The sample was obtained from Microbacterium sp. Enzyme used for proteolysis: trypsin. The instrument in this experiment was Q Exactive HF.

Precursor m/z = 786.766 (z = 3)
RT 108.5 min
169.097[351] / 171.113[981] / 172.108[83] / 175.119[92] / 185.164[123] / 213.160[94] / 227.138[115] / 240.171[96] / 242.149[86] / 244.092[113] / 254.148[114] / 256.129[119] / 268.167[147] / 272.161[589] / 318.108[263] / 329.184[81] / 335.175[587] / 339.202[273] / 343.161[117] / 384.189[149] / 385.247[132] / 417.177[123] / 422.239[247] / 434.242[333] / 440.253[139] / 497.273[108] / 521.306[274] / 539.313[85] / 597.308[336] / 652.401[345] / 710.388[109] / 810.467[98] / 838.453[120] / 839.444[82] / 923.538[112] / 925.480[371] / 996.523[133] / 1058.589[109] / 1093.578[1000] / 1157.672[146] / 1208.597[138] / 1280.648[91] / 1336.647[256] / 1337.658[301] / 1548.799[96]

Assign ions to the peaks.
1093.578 y10; 171.113 b2; 272.161 b3; 335.175 y3; 925.480 y8; 169.097 int PA; 597.308 y5; 434.242 y4; 1337.658 y13 M+1; 521.306 b6-H2O; 339.202 int PGIA; 1336.647 y13; 384.189 int PASQ; 268.167 int PGI; 440.253 int PGIAT; 1208.597 y11; 996.523 y9; 385.247 int IATV; 185.164 int VL-CO; 838.453 y7; 256.129 int TPG; 343.161 int VGAD; 254.148 b3-H2O; 244.092 int GAD; 923.538 b10; 710.388 y6; 497.273 int PASQL; 810.467 b9; 1548.799 y15; 213.160 int VL; 242.149 int QL; 539.313 b6; 329.184 int SQL

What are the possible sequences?
GITPGIATVLVGADPASQLYVGMK, 0.99